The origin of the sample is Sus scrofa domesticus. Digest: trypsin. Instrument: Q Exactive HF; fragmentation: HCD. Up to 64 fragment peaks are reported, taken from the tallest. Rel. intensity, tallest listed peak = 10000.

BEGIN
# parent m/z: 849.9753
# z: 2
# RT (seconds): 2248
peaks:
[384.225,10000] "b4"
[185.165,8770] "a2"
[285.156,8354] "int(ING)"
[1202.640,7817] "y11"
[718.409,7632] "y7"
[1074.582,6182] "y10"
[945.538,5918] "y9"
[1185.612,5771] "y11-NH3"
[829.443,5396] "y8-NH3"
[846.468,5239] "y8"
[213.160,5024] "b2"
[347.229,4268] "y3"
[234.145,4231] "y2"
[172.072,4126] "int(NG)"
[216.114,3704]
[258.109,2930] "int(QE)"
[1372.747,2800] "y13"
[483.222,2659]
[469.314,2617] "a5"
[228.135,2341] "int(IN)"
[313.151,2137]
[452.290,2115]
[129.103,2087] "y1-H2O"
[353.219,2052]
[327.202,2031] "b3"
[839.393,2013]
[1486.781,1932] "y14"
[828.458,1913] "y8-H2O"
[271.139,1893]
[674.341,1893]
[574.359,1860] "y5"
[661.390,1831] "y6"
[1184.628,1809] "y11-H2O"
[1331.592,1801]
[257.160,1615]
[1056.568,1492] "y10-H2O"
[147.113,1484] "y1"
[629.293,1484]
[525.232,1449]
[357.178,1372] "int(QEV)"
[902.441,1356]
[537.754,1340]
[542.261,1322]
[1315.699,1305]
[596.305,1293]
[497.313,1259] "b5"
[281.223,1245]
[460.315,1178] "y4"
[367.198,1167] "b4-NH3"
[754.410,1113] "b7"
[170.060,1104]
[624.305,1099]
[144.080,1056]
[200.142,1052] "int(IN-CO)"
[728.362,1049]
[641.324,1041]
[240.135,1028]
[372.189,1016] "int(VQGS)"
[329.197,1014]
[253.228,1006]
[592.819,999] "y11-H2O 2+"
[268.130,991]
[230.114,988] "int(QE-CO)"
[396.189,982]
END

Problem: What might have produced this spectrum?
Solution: VINGIQEVQGSNILSK
Confidence: 0.99

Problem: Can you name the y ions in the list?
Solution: y1, y2, y3, y4, y5, y6, y7, y8, y9, y10, y11, y13 and y14.